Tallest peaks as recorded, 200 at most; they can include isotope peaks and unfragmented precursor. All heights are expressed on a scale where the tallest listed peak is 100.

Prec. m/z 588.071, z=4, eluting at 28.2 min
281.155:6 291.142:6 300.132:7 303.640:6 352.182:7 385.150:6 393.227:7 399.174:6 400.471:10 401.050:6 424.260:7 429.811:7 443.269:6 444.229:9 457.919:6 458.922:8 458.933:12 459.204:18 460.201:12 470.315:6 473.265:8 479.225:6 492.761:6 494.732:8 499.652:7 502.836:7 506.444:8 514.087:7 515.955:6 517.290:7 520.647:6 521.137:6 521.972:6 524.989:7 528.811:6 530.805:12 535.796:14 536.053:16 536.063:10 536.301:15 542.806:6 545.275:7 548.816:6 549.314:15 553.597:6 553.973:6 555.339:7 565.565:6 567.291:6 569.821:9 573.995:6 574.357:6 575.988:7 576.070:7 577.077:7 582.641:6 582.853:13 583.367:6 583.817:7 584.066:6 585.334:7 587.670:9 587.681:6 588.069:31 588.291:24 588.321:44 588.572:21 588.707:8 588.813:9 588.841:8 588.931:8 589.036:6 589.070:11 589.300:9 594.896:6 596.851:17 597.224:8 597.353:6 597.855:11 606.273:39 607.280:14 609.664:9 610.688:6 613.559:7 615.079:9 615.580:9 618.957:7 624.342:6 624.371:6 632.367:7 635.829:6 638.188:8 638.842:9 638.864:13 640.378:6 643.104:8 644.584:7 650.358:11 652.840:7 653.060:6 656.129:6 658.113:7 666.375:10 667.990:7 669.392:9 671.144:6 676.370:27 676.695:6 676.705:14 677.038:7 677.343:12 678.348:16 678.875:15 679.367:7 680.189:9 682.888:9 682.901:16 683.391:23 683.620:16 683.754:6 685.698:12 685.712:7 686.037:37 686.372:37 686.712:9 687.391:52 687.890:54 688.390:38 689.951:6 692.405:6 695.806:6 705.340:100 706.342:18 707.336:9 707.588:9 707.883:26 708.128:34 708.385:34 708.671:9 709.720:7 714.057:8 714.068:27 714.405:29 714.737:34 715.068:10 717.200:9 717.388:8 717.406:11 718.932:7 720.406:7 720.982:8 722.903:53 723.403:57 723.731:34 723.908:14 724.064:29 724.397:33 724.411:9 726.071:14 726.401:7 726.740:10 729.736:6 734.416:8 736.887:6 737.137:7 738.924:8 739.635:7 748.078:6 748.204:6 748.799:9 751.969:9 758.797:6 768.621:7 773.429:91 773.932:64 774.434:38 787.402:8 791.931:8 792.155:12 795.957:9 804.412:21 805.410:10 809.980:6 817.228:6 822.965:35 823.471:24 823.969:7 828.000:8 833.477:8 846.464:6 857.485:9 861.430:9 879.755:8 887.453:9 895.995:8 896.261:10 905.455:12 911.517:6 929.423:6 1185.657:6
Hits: {"[Acetyl]-MERFVVTAPPARNRSKTALY": 0.99}
Mods: acetylation on the N-terminus
Formula: C104H169N31O29S
Explained intensity: 41%
Source protein: CGG triplet repeat-binding protein 1 (Cggbp1, Q8BHG9)
Taxon: Mus musculus
Precursor neutral mass: 2348.255 Da
Fragment ions: 303.640: b_4++; 444.229: b_7-H2O++; 459.204: b_3; 515.955: y_14+++; 583.817: prec-NH3++++; 584.066: prec-NH3++++ isotope; 588.069: prec++++; 588.321: prec++++ isotope; 588.572: prec++++ 2nd isotope; 606.273: b_4; 607.280: b_4 isotope; 638.864: y_11++; 677.343: a_5; 678.875: y_12-NH3++; 685.698: b_18+++; 687.391: y_12++; 687.890: y_12++ isotope; 688.390: y_12++ 2nd isotope; 705.340: b_5; 706.342: b_5 isotope; 722.903: y_13++; 723.403: b_19+++; 723.731: b_19+++ isotope; 724.064: b_19+++ 2nd isotope; 724.397: b_19+++ 3rd isotope; 726.071: y_19+++; 726.401: y_19+++ isotope; 726.740: y_19+++ 2nd isotope; 773.429: y_14++; 773.932: y_14++ isotope; 774.434: y_14++ 2nd isotope; 804.412: b_6; 805.410: b_6 isotope; 822.965: y_15++; 823.471: y_15++ isotope; 823.969: y_15++ 2nd isotope; 887.453: b_7-H2O; 905.455: b_7

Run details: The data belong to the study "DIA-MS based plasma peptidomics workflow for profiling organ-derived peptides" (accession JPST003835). In terms of species, the sample is from Mus musculus. Endogenous peptide extraction from mouse plasma (6 µL equivalent) and organs (400 µg equivalent); timsTOF HT LC-MS with DDA and DIA acquisition; some liver DDA runs compare precursor charge ranges 1-5 and 2-5. The sample: material: cerebellum; extract: endogenous peptide extract. Which protease was used? None; the peptides were measured undigested. The data come from timsTOF HT.